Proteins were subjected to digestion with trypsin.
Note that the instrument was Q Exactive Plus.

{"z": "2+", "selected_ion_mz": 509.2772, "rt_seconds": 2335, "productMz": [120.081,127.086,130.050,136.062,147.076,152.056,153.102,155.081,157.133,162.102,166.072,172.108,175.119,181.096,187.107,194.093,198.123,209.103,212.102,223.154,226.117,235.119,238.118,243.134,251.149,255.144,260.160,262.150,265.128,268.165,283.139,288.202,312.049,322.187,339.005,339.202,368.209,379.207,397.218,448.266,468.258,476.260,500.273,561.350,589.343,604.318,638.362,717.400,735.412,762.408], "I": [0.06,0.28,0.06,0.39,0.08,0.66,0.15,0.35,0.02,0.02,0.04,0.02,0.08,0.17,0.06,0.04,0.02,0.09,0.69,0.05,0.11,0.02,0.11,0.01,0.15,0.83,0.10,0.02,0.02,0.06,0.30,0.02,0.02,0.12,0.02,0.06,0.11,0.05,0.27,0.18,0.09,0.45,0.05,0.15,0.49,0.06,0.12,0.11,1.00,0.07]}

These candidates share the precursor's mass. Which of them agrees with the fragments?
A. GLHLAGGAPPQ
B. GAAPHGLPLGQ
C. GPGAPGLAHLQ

Option: C; peptide: GPGAPGLAHLQ.

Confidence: near certain
Interpreted peaks: y1 = 147.076, y2 = 260.160, y3 = 397.218, y4 = 468.258, y6 = 638.362, y7 = 735.412, y7^2 = 368.209, b2 = 155.081, b3 = 212.102, b4 = 283.139, y1-NH3 = 130.050, y2-NH3 = 243.134, y3-H2O = 379.207, b3-H2O = 194.093, b4-H2O = 265.128, a2 = 127.086, a4 = 255.144, parent-H2O^2 = 500.273, internal AH = 209.103, internal HL-CO = 223.154, internal PGA = 226.117, internal HL = 251.149, internal PGL = 268.165, internal LAH = 322.187, internal APGL = 339.202, internal PGLAH = 476.260, internal PGLAHL = 589.343